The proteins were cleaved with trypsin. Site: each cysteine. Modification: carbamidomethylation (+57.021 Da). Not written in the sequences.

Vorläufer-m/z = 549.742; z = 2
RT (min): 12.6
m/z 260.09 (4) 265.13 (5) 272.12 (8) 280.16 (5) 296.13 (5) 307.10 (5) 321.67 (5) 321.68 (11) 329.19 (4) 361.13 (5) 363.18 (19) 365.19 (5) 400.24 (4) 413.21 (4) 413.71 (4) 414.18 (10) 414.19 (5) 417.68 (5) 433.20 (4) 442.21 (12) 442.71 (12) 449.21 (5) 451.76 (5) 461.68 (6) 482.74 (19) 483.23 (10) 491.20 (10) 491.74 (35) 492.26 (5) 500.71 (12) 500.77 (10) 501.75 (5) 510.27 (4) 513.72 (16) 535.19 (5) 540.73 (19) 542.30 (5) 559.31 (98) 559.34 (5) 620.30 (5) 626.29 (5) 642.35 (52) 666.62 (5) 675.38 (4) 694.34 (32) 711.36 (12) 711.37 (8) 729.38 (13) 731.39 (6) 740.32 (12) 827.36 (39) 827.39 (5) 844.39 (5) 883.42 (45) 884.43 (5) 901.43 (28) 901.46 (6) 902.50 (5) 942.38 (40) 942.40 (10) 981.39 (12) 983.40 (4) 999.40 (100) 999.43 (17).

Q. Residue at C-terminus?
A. K = lysine.

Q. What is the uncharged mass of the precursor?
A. That works out to 1097.469 Da: (m/z − 1.00728) × 2.

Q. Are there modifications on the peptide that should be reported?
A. Affirmative: phosphorylation on T5.

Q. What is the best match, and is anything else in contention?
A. VGDST(+79.97)PVSEK
Certainty: firm

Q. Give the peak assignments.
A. 260.09 internal-GDS, 272.12 b3, 280.16 y5 2+, 321.68 y6-H3PO4 2+, 363.18 y3, 365.19 y7-H3PO4 2+, 414.18 y7 2+, 491.20 y9-H2O 2+, 540.73 precursor-H2O 2+, 559.31 y5, 642.35 y6-H3PO4, 729.38 y7-H3PO4, 740.32 y6, 827.36 y7, 901.43 y9-H3PO4, 942.38 y8, 981.39 y9-H2O, 999.40 y9

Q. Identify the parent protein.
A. Golgi reassembly-stacking protein 2 (GORASP2, Q9H8Y8), residues 429 to 438.

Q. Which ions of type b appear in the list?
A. b3.

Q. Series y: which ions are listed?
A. y3, y5, y6, y7, y8 and y9.

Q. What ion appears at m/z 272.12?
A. The ion observed at m/z 272.12 is b3. It represents the first 3 residues (VGD), charge 1+.